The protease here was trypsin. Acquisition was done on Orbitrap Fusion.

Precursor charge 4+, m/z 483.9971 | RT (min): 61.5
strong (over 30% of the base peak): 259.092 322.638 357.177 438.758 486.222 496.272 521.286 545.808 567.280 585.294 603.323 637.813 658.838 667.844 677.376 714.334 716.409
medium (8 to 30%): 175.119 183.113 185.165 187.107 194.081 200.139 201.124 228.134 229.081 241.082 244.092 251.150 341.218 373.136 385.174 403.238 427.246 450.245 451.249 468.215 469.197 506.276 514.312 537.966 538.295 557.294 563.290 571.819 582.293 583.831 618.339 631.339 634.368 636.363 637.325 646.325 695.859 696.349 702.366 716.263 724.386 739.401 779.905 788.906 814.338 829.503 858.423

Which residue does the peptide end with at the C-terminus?
R = arginine.

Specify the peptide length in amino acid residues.
Number of residues: 16.

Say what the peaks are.
175.119  y1
200.139  a2
228.134  b2
241.082  int. EE-H2O
244.092  int. NE
259.092  int. EE
357.177  b3
373.136  int. NEE
403.238  y6 2+
438.758  y7 2+
468.215  b4-H2O
469.197  b4-NH3
486.222  b4
496.272  y8 2+
514.312  y4
545.808  y9 2+
603.323  y10 2+
658.838  y11-H2O 2+
667.844  y11 2+
677.376  y5
724.386  y12 2+
779.905  y13-H2O 2+
788.906  y13 2+

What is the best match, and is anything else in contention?
- INEEIEDVDAKYKNPR [very strong, 99%]

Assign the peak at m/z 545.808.
Peak at m/z 545.808, assigned y9 2+: the last 9 residues (VDAKYKNPR), charge 2+.

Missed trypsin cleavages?
2, C-terminal to K11 and K13.

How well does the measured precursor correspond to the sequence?
The calculated m/z is 483.9970, so the error is +0.2 ppm.

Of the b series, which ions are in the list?
b2, b3 and b4.